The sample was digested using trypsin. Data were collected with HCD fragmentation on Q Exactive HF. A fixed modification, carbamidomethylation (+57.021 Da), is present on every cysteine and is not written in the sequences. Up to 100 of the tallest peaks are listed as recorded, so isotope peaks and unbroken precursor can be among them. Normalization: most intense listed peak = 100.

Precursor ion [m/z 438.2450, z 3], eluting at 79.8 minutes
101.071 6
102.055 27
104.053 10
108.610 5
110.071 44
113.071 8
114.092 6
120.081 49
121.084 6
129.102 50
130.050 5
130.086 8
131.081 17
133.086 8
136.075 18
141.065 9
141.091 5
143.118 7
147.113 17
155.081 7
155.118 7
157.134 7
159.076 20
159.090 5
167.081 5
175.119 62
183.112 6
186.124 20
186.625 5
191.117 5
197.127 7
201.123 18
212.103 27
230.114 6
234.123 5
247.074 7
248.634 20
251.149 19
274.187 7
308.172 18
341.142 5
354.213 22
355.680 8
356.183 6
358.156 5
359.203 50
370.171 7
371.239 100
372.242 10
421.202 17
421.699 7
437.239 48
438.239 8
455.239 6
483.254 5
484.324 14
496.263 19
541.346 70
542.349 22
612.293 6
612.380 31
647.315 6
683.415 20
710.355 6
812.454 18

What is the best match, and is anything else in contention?
GTASAIEAAGIPVR (confidence 0.99)

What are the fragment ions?
102.06 immonium E, 131.08 a2, 141.07 b2-H2O, 159.08 b2, 175.12 y1, 186.12 y3++, 186.63 y3++ isotope, 197.13 internal-PV, 212.10 b3-H2O, 230.11 b3, 274.19 y2, 354.21 y3-NH3, 370.17 b5-H2O, 371.24 y3, 372.24 y3 isotope, 483.25 b6-H2O, 484.32 y4, 541.35 y5, 542.35 y5 isotope, 612.29 b7-H2O, 612.38 y6, 683.42 y7, 812.45 y8

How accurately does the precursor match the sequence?
The calculated value is m/z 438.2455, and the resulting error is -1.1 ppm.